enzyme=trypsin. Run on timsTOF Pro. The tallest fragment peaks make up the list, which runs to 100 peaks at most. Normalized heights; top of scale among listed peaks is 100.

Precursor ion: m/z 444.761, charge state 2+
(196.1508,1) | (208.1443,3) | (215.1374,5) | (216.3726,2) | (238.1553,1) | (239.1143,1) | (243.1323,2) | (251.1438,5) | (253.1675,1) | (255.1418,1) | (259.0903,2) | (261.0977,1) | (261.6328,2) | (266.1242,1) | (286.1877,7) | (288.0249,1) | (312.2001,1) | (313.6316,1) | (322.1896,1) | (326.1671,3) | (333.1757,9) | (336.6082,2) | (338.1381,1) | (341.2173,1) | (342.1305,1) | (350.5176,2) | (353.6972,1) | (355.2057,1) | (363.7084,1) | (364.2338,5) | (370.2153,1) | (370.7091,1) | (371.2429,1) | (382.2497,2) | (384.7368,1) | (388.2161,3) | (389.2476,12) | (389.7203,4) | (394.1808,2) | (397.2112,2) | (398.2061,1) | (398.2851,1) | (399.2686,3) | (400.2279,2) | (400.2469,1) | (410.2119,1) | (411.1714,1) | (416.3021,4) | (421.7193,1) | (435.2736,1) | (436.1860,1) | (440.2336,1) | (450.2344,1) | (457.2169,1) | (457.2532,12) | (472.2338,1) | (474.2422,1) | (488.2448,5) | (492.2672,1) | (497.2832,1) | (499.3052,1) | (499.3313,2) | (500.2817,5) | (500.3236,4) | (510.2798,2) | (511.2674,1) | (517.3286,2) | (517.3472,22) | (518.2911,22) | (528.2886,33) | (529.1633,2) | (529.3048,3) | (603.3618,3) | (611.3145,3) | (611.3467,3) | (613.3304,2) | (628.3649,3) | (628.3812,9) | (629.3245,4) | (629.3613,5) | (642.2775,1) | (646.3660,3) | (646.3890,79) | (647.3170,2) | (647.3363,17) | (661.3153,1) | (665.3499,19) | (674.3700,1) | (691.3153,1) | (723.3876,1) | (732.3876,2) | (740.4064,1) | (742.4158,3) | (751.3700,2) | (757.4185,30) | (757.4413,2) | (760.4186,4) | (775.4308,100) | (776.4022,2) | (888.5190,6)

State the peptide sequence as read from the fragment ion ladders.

In neutral form, the 2+ precursor at m/z 444.761 has a mass of 887.507 Da.

y ions, from the C-terminus, starting at water plus a proton (19.018):
y ion 416.3021: +397.2843 = an open gap
y ion 517.3472: +101.0451 = T
y ion 646.3890: +129.0418 = E
y ion 775.4308: +129.0418 = E
From the final y ion to the whole peptide (MH+): 113.08 = L/I

Beginning at a proton (1.007), read the b ions from the N-terminus:
b2 243.1323: +242.1250 = a mass that would fit E + L/I, or K + N
b ion 742.4158: +499.2835 = an open gap
Interval from the last b ion to the full peptide (MH+ less H2O): 128.09 = K

Across the two ladders, b 742.4158 to the complement of y 416.3021: 269.20 = a mass that would fit L/I + R

What the steps support is LEET(269.20 Da)K; they leave the rest open. L is written for L/I.

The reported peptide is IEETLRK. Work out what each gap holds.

The gap of 269.20 is LR, calculated 269.185.
Total: 887.508 Da calculated, 887.507 Da from the precursor.

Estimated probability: 95%
Peak labels: {"416.30": "y3", "517.35": "y4", "646.39": "y5", "775.43": "y6", "388.22": "y6++", "243.13": "b2", "742.42": "b6", "286.19": "y2-NH3", "398.29": "y3-H2O", "399.27": "y3-NH3", "499.33": "y4-H2O", "500.32": "y4-NH3", "628.38": "y5-H2O", "629.36": "y5-NH3", "757.42": "y6-H2O", "215.14": "a2", "888.52": "p", "259.09": "internal EE", "371.24": "internal TLR", "500.28": "internal ETLR"}